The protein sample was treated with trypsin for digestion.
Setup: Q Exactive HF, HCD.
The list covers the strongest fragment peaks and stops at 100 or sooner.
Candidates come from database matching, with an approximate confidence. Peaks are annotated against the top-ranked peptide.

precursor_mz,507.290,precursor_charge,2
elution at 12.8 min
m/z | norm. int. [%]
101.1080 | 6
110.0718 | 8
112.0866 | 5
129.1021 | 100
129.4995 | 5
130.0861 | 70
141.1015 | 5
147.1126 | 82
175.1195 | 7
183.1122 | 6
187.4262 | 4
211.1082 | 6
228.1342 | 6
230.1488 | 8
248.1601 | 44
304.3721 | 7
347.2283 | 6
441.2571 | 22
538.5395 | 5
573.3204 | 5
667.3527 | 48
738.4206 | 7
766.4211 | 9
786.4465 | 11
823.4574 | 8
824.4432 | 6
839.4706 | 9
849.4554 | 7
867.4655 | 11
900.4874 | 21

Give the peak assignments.
101.1080: imm K
112.0866: imm R-NH3
129.1021: y1-H2O+
130.0861: y1-NH3+
147.1126: y1+
211.1082: b2-NH3+
228.1342: b2+
230.1488: y2-H2O+
248.1601: y2+
347.2283: y3+
441.2571: b4+
573.3204: y5+
667.3527: b6+
738.4206: a7+
766.4211: b7+
786.4465: y7+
839.4706: a8+
849.4554: b8-H2O+
867.4655: b8+
900.4874: y8+

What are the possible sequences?
LNGRPEVTK
Reliability: 99%
Also possible: nothing close

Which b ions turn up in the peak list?
b2, b4, b6, b7 and b8.